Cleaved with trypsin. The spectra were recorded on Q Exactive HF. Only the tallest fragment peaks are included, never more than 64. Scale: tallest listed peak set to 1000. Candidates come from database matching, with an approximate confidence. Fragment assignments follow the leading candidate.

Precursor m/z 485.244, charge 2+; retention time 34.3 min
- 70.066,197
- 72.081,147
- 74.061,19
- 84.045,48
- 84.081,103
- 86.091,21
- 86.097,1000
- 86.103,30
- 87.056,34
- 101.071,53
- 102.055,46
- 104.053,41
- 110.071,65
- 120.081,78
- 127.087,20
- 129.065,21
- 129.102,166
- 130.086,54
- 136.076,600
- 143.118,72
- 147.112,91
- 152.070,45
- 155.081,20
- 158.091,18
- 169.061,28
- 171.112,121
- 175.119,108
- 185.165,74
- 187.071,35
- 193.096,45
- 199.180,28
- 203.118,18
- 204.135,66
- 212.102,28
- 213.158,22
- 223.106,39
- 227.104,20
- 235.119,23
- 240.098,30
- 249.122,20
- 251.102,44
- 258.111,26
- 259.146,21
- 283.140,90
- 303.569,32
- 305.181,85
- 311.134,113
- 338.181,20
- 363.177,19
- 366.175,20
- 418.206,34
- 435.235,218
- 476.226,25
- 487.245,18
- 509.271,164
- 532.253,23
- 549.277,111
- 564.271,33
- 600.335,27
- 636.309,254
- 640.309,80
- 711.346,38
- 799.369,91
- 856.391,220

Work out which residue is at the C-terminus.
Arginine, symbol R.

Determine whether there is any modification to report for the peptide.
Modifications to report: none.

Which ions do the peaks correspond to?
86.097 is immonium L/I, 136.076 is immonium Y, 636.309 is y5, 856.391 is y7, 435.235 is y3, 70.066 is immonium P, 171.112 is b2, 549.277 is y4, 175.119 is y1, 799.369 is y6, 143.118 is a2, 251.102 is YS internal, 223.106 is YS-CO internal, 87.056 is immonium N, 418.206 is y3-NH3, 212.102 is NP internal, 532.253 is y4-NH3, 338.181 is y2, 158.091 is y1-NH3

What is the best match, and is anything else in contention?
LGYSNPYR
Match confidence: 0.99
Not ruled out: none
Probably co-isolated: EGAAMGFTGK/2 at m/z 484.73, with 147.112 is y1, 187.071 is b2, 204.135 is y2, 305.181 is y3, 509.271 is y5, 640.309 is y6, 711.346 is y7